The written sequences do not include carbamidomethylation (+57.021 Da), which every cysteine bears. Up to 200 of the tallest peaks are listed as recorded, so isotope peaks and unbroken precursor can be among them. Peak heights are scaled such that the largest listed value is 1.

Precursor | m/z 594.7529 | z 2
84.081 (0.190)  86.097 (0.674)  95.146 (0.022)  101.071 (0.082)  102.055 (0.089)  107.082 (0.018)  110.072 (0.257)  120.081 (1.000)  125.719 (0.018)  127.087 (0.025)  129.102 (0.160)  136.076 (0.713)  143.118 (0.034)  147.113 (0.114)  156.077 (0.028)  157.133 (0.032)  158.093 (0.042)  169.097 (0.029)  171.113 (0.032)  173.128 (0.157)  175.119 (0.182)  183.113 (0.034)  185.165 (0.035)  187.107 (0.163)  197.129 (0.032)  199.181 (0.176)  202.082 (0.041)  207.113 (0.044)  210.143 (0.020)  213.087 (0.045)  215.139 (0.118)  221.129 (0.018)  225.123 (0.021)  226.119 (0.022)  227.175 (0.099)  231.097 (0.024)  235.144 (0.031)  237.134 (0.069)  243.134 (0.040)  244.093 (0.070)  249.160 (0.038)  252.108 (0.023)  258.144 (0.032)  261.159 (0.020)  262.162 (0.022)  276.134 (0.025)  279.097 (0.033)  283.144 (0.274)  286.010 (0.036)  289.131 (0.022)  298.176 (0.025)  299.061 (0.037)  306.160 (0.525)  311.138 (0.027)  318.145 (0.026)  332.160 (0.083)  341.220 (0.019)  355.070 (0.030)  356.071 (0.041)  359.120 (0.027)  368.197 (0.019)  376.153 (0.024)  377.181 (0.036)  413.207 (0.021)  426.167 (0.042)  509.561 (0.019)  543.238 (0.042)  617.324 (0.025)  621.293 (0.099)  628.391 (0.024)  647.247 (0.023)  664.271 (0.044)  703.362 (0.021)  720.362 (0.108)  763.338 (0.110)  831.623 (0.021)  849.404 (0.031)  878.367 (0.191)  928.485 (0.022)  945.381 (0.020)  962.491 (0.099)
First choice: FYDVNEDMR [98%]
Formula: C51H73N13O18S
Mass error: -0.4 ppm
Share of listed intensity explained: 46%
Bonds covered: 5 of 8
Protein: Magnesium-activated aldehyde dehydrogenase, cytosolic (ALD6, P54115)
Protein positions: 391-399
Taxon: Saccharomyces cerevisiae
Measured neutral mass: 1187.491 Da
Specificity: one end was not made by the enzyme
Peak assignments:
ion	m/z
y(1)	175.12
y(2)	306.16
y(5)	664.27
y(6)	763.34
y(7)	878.37
b(2)	311.14
b(3)	426.17
y(1)-NH3	158.09
y(2)-NH3	289.13
y(5)-NH3	647.25
a(2)	283.14
int. NE	244.09
int. YD	279.10
int. NED	359.12
imm. E	102.06
imm. F	120.08
imm. Y	136.08

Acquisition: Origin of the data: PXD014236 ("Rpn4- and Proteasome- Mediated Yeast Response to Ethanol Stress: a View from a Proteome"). Sampled organism(s): Saccharomyces cerevisiae. Recorded for this sample: medium: YPD. Digestion of the proteins employed trypsin. For these measurements the instrument was Q Exactive HF.